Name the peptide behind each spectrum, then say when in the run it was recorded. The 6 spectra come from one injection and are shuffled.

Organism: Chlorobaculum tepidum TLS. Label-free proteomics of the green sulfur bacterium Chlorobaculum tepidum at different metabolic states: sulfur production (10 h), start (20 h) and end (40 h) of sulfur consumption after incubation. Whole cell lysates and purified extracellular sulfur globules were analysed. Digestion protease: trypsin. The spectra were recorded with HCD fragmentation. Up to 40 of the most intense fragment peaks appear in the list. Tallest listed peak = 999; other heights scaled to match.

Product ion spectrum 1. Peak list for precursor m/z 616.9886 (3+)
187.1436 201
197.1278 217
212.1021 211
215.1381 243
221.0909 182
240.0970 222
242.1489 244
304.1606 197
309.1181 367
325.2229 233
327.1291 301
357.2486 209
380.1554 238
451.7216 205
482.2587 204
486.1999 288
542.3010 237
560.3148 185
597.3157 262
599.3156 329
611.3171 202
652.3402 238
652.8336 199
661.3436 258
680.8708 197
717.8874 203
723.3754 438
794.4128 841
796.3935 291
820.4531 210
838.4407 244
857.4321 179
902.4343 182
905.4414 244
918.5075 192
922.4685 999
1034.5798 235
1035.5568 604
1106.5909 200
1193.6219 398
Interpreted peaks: y7 = 922.4685, y6 = 794.4128, y8 = 1035.5568, y5 = 723.3754, y10 = 1193.6219, b3-NH3 = 327.1291, b8-H2O = 796.3935, y10²⁺ = 597.3157, y11²⁺ = 661.3436, y7-NH3 = 905.4414, internal-LQ = 242.1489, y11-H2O²⁺ = 652.3402, y4-H2O = 542.3010, b2-NH3 = 240.0970, y12²⁺ = 717.8874, prec-NH3³⁺ = 611.3171, y9 = 1106.5909, y11-NH3²⁺ = 652.8336, y2 = 304.1606, y4 = 560.3148
Candidates, best first:
  QQSALQSAIQAYQKER	confident, 99%
tR = 102.6 min

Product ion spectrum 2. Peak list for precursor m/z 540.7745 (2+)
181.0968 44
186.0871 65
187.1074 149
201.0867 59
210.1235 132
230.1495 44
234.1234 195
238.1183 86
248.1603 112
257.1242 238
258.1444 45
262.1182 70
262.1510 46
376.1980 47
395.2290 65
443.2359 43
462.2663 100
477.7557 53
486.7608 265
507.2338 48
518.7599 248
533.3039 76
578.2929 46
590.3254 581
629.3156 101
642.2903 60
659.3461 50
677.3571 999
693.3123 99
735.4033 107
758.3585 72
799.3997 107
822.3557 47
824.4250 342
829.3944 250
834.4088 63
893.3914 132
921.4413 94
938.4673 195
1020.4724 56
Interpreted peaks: y7 = 677.3571, y6 = 590.3254, y8 = 824.4250, b3 = 257.1242, internal-NF-CO = 234.1234, y9 = 938.4673, y4 = 462.2663, y9-NH3 = 921.4413, y5 = 533.3039, internal-NF = 262.1182, internal-AN = 186.0871, y7-H2O = 659.3461, y2 = 262.1510
Candidates, best first:
  AANFSGASLSR	confident, 99%
Further peaks fit a co-eluting peptide: SVAEWNAM[Oxidation]R/2 at m/z 540.25, with b2 = 187.1074, b3 = 258.1444, y4 = 507.2338, y5 = 693.3123, y6 = 822.3557, y7 = 893.3914
tR = 63.2 min

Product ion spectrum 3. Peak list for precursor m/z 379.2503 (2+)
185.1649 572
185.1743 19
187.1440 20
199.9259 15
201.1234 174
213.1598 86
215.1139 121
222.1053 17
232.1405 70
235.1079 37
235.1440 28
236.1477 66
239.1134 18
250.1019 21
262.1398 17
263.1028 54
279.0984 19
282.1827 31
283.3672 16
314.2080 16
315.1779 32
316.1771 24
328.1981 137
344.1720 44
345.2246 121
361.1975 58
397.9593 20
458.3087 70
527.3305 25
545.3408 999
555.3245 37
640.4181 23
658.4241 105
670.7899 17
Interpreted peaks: y5 = 545.3408, a2 = 185.1649, internal-IS = 201.1234, y3-NH3 = 328.1981, y3 = 345.2246, y2-NH3 = 215.1139, y6 = 658.4241, b2 = 213.1598, y2 = 232.1405, y4 = 458.3087, b3-H2O = 282.1827, y5-H2O = 527.3305, y6-H2O = 640.4181, internal-ISI = 314.2080
Candidates, best first:
  VISIIGR	confident, 99%
tR = 89.1 min

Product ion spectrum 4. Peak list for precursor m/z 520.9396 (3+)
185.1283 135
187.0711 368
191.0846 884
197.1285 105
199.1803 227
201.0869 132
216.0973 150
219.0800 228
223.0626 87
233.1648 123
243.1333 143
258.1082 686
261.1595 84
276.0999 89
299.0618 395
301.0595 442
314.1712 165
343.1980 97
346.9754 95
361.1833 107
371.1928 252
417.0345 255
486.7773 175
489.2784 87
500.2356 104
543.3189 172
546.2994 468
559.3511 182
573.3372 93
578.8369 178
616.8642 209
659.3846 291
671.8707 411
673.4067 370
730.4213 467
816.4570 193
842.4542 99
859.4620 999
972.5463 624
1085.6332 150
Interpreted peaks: y8 = 859.4620, a2 = 191.0846, internal-GEA = 258.1082, y9 = 972.5463, y5 = 546.2994, y7 = 730.4213, y13²⁺ = 671.8707, internal-GE = 187.0711, y6 = 659.3846, internal-GEAL = 371.1928, b2 = 219.0800, y11²⁺ = 578.8369, y9²⁺ = 486.7773, y10²⁺ = 543.3189, internal-EAL = 314.1712, y10 = 1085.6332, internal-IE = 243.1333, internal-AL = 185.1283, internal-EA = 201.0869, y3 = 361.1833, b3 = 276.0999, y4 = 489.2784
Candidates, best first:
  SMGEALIEAIGKGER	confident, 99%
tR = 137.6 min

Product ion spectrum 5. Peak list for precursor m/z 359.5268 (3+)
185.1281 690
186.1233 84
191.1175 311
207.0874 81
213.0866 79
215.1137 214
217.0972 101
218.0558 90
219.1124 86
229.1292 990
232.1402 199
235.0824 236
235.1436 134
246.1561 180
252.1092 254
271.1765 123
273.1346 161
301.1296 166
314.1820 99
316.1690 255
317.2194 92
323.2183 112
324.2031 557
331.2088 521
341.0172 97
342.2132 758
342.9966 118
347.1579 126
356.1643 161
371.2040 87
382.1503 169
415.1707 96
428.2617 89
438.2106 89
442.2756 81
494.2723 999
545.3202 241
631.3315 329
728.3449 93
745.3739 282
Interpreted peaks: y4 = 494.2723, b2 = 185.1281, y3 = 331.2088, y5 = 631.3315, y6 = 745.3739, y5²⁺ = 316.1690, y2-NH3 = 215.1137, y2 = 232.1402, internal-NHY = 415.1707, b6-H2O = 728.3449, y7-NH3²⁺ = 438.2106
Candidates, best first:
  IAFNHYVGR	confident, 99%
tR = 75.4 min

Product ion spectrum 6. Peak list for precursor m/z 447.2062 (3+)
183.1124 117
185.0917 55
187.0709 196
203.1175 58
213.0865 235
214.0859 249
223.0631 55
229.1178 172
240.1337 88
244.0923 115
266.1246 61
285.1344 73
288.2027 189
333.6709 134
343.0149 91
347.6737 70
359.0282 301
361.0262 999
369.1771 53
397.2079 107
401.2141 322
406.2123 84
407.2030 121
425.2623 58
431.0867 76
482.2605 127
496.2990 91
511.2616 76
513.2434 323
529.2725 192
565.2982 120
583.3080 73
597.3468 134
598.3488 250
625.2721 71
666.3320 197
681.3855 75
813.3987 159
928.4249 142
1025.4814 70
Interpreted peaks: y8²⁺ = 513.2434, y3 = 401.2141, y5 = 666.3320, b2 = 187.0709, y4 = 529.2725, y6 = 813.3987, y7 = 928.4249, y5²⁺ = 333.6709, y6²⁺ = 407.2030, b3 = 244.0923, y4-H2O = 511.2616, internal-PDFHQ = 625.2721, y8 = 1025.4814
Candidates, best first:
  GEGAPDFHQPER	confident, 99%
tR = 51.5 min